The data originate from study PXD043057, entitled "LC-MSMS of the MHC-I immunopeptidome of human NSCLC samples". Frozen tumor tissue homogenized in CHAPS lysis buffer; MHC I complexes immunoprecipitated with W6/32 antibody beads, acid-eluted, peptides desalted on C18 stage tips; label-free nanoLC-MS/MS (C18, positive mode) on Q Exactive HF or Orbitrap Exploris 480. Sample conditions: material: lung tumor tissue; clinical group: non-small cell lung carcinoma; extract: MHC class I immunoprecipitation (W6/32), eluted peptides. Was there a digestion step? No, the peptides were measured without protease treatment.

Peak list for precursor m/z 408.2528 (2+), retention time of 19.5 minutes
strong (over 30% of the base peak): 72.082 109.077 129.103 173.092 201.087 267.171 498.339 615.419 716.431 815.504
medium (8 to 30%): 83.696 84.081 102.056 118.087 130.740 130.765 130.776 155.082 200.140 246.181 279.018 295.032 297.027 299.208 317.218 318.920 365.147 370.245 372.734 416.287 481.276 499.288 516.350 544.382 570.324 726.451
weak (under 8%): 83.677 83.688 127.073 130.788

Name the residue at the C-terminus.
Residue: valine (V).

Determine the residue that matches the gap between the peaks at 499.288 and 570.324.
Gap 71.036: alanine (A), residue mass 71.037.

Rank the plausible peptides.
AEAKVAKV (confident)

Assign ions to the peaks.
y1 at 118.087 | y2 at 246.181 | y3 at 317.218 | y4 at 416.287 | y5 at 544.382 | y6 at 615.419 | y7++ at 372.734 | b2 at 201.087 | b5 at 499.288 | b6 at 570.324 | y3-H2O at 299.208 | y7-H2O at 726.451 | b5-H2O at 481.276 | a2 at 173.092 | prec at 815.504 | internal AK at 200.140 | internal AKVA at 370.245 | immonium V at 72.082 | immonium K-NH3 at 84.081 | immonium E at 102.056

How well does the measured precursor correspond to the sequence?
That is an error of -0.3 ppm, since the calculated m/z is 408.2529.